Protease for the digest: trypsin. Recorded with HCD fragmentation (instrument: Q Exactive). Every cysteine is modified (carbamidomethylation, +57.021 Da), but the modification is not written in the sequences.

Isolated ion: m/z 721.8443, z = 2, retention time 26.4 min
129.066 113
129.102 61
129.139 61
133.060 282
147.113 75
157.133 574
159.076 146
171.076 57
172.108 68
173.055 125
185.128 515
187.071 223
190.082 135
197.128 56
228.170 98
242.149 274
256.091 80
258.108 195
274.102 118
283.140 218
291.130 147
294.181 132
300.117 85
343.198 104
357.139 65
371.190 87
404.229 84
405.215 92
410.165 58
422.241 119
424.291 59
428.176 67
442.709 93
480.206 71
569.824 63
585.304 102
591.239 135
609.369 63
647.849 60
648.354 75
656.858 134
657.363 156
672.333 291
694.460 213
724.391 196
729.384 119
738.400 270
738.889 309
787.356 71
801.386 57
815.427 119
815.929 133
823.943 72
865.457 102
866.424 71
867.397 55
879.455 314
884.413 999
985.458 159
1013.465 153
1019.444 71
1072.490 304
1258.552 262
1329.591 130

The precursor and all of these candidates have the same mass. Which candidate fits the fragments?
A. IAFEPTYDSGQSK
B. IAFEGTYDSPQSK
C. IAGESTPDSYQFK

Candidate C.

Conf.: very strong
Peak labels: internal AG = 129.066 | y1-18 = 129.102 | y1 = 147.113 | a2 = 157.133 | internal GE-28 = 159.076 | b2 = 185.128 | internal GE = 187.071 | b3 = 242.149 | internal GES-18 = 256.091 | internal AGE = 258.108 | internal GES = 274.102 | y2 = 294.181 | internal PDS = 300.117 | a4 = 343.198 | b4 = 371.190 | y3-18 = 404.229 | y3-17 = 405.215 | y3 = 422.241 | y7^2 = 442.709 | y4 = 585.304 | internal PDSYQ = 591.239 | y5 = 672.333 | y6 = 787.356 | y7 = 884.413 | y8 = 985.458 | y9 = 1072.490 | y11 = 1258.552 | y12 = 1329.591